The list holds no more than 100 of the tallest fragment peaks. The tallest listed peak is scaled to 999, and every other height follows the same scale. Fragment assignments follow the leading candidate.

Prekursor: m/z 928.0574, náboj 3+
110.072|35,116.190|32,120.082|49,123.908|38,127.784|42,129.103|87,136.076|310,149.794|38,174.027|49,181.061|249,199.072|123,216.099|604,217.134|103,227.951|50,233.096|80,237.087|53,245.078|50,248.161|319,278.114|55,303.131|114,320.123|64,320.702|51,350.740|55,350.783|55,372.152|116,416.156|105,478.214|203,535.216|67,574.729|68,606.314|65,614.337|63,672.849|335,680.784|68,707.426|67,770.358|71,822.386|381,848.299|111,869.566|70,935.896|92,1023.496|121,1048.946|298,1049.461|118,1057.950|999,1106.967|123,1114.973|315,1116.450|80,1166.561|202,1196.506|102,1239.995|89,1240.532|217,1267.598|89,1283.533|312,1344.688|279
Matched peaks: 120.082 = immonium F, 129.103 = y1-H2O, 136.076 = immonium Y, 199.072 = b2-NH3, 216.099 = b2, 245.078 = internal ED, 248.161 = y2, 278.114 = internal YN, 303.131 = b3, 372.152 = b4-H2O, 478.214 = y4, 535.216 = b5-H2O, 606.314 = y5, 822.386 = y7, 935.896 = y17^2, 1048.946 = y19-H2O^2, 1057.950 = y19^2, 1114.973 = y20^2, 1166.561 = y11, 1196.506 = y21^2, 1267.598 = y12, 1283.533 = y23^2
Top hit: SQSSYNPFEDEDDTGSTVSEKDDTK with an M+1 precursor
Confidence: 0.90
Monoisotopic mass: 2780.1421 Da
Bond coverage: 12 of 24
Protein match: Protein kinase C and casein kinase substrate in neurons protein 2 (PACSIN2, Q9UNF0)
Taxon: Homo sapiens
Residues whose order the peaks leave open: S1-Q2, P7-F8, E9-D13, G15-V18, S19-E20, T24-K25

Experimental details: Sample from Homo sapiens. Tandem mass spectra were obtained by HCD.